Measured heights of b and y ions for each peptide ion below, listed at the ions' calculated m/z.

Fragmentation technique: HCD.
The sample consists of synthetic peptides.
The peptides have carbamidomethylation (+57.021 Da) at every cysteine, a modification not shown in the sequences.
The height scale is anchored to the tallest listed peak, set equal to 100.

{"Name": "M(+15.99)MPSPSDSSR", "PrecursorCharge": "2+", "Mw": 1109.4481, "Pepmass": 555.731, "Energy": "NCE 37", "masses": [175.119, 262.151, 279.083, 324.651, 349.183, 368.167, 376.136, 416.693, 464.210, 551.242, 648.295, 735.327, 832.380, 963.420], "heights": [5, 1, 8, 17, 19, 2, 1, 4, 2, 5, 34, 14, 100, 3], "assignment": ["y1", "y2", "b2", "y6^2", "y3", "y7^2", "b3", "y8^2", "y4", "y5", "y6", "y7", "y8", "y9"]}

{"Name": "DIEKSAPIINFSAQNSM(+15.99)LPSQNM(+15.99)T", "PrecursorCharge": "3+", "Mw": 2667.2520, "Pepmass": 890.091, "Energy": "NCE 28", "masses": [120.066, 229.118, 267.101, 358.161, 371.193, 381.144, 484.277, 541.298, 614.832, 644.325, 693.287, 806.371, 854.462, 967.546, 1081.589], "heights": [5, 25, 20, 14, 12, 20, 8, 17, 17, 26, 100, 23, 56, 35, 26], "assignment": ["y1", "b2", "y2", "b3", "b7^2", "y3", "b9^2", "b10^2", "b11^2", "b6", "y6", "y7", "b8", "b9", "b10"]}

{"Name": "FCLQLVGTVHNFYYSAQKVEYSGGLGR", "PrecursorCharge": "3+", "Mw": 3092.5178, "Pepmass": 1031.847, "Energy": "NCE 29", "masses": [175.119, 232.140, 308.106, 421.190, 459.267, 533.288, 546.299, 549.249, 662.333, 676.352, 709.363, 757.884, 761.401, 838.405, 839.415, 912.949, 919.471, 937.474, 969.971, 1014.985, 1038.500, 1065.569, 1088.035, 1128.567, 1138.558, 1155.598, 1167.069, 1193.089, 1193.627, 1216.603, 1264.664, 1273.145, 1337.175, 1351.696, 1393.717, 1514.760, 1579.773, 1677.823], "heights": [5, 4, 68, 30, 7, 5, 11, 27, 27, 5, 18, 5, 12, 31, 13, 5, 4, 33, 13, 3, 37, 16, 12, 7, 14, 3, 100, 4, 14, 69, 13, 36, 19, 14, 18, 7, 4, 6], "assignment": ["y1", "y2", "b2", "b3", "y5", "y10^2", "y6", "b4", "b5", "y13^2", "y7", "y14^2", "b6", "y8", "y15^2", "y16^2", "b8", "y9", "y17^2", "b17^2", "y18^2", "y10", "y19^2", "b19^2", "y20^2", "b10", "y21^2", "b20^2", "y11", "y22^2", "y12", "y23^2", "y24^2", "y13", "y25^2", "y14", "b13", "y15"]}

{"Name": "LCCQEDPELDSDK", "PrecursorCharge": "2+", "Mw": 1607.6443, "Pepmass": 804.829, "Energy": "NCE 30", "masses": [147.113, 262.140, 274.122, 434.153, 464.199, 562.211, 668.272, 691.254, 748.287, 803.378, 918.405, 1047.448, 1175.506, 1335.537], "heights": [8, 11, 40, 9, 21, 8, 6, 15, 13, 8, 100, 20, 9, 46], "assignment": ["y1", "y2", "b2", "b3", "y4", "b4", "y11^2", "b5", "y12^2", "y7", "y8", "y9", "y10", "y11"]}

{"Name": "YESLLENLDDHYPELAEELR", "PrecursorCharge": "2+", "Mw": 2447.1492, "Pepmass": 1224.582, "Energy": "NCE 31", "masses": [175.119, 288.203, 293.113, 380.145, 417.246, 493.229, 546.288, 606.313, 617.325, 628.817, 686.331, 730.409, 735.356, 743.844, 800.386, 849.399, 857.408, 859.452, 921.929, 956.505, 962.483, 978.471, 1035.013, 1077.510, 1078.529, 1119.568, 1143.050, 1192.537, 1256.627, 1329.596, 1371.654, 1486.681, 1492.659, 1599.765, 1713.808, 1718.754, 1831.839, 1842.850, 1902.876, 1955.935], "heights": [10, 16, 9, 13, 8, 5, 7, 4, 15, 2, 1, 11, 4, 1, 2, 5, 12, 4, 11, 100, 6, 13, 6, 3, 17, 34, 2, 3, 27, 16, 17, 18, 22, 7, 11, 3, 2, 8, 1, 3], "assignment": ["y1", "y2", "b2", "b3", "y3", "b4", "y4", "b5", "y5", "y10^2", "y11^2", "y6", "b6", "y12^2", "y13^2", "b7", "y14^2", "y7", "y15^2", "y8", "b8", "y16^2", "y17^2", "b9", "y18^2", "y9", "y19^2", "b10", "y10", "b11", "y11", "y12", "b12", "y13", "y14", "b14", "b15", "y15", "b16", "y16"]}